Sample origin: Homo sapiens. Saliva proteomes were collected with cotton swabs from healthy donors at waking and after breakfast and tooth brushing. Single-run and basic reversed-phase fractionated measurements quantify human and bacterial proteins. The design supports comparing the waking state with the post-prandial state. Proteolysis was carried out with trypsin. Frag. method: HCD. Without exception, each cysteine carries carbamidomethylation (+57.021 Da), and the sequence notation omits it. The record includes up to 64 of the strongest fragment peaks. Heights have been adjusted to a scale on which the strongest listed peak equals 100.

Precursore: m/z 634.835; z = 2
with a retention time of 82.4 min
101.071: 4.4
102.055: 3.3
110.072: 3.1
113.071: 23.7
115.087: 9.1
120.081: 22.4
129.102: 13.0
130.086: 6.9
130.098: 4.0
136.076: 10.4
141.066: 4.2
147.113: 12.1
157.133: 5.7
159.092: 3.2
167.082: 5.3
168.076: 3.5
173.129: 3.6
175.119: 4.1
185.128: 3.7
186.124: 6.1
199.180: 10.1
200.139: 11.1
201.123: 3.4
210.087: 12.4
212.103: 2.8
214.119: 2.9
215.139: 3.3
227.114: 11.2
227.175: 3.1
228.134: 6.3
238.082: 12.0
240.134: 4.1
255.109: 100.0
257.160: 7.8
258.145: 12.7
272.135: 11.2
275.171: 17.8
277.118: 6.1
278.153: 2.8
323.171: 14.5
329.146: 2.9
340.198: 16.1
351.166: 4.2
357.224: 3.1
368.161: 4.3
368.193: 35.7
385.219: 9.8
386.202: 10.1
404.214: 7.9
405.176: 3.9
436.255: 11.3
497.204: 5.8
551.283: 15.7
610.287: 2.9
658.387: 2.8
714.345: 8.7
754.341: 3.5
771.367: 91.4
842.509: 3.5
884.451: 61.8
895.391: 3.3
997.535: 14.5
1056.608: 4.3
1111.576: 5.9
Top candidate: R[Deamidated]NIIGYFEQK, probability 0.99
Theoretical neutral mass: 1267.6561 Da; Explained intensity: 74%; Cleavages seen: 9 of 9; Protein match: Endoplasmic reticulum resident protein 44 (ERP44, Q9BS26); Precursor neutral mass: 1267.655 Da; Order not fixed by the main ion series: none
Identified fragments:
  101.071 Imm-Q
  102.055 Imm-E
  120.081 Imm-F
  129.102 y1-H2O
  130.086 y1-NH3
  130.098 a1
  136.076 Imm-Y
  147.113 y1
  199.180 II-CO internal
  200.139 NI-CO internal
  227.175 II internal
  228.134 NI internal
  255.109 b2-NH3
  257.160 y2-H2O
  258.145 y2-NH3
  272.135 b2
  275.171 y2
  277.118 FE internal
  357.224 a3
  368.161 GYF internal
  368.193 b3-NH3
  385.219 b3
  386.202 y3-H2O
  404.214 y3
  405.176 FEQ internal
  497.204 GYFE internal
  551.283 y4
  714.345 y5
  754.341 y6-NH3
  771.367 y6
  884.451 y7
  997.535 y8
  1111.576 y9